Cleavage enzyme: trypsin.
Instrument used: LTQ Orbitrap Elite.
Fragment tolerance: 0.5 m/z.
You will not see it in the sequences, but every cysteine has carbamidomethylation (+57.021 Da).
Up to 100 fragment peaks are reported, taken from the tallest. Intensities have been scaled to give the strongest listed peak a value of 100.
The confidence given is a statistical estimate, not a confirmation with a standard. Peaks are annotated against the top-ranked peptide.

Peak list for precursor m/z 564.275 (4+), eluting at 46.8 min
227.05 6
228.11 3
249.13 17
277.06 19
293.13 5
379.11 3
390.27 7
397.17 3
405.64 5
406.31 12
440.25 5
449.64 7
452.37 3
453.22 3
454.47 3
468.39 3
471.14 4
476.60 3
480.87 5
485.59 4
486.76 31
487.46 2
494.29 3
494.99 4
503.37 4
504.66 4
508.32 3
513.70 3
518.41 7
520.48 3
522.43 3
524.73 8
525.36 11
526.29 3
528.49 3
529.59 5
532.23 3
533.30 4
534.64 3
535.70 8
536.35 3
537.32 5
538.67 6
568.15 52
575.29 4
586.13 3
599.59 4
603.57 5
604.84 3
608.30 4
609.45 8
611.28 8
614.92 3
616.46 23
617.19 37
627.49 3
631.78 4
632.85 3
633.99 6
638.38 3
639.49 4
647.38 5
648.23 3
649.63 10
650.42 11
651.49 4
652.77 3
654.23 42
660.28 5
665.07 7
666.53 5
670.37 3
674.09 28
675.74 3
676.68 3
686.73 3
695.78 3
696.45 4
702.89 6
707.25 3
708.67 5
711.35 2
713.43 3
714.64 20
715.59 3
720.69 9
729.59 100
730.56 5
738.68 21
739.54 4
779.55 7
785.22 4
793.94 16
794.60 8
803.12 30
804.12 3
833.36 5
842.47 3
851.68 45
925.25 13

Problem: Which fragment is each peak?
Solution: y4 at 487.46 | y6 at 729.59 | y10^2 at 616.46 | y11^2 at 674.09 | y12^2 at 738.68 | y13^2 at 803.12 | y14^2 at 851.68 | y14^3 at 568.15 | y15^2 at 925.25 | y17^3 at 714.64 | b2 at 277.06 | b3 at 406.31 | b5 at 650.42 | y13-H2O^2 at 793.94 | a2 at 249.13 | a4 at 525.36 | b5 isotope at 651.49 | y6 isotope at 730.56

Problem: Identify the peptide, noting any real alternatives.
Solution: IYEFPET[Formyl]DDEEENKLVKK
Chance of being right: 0.85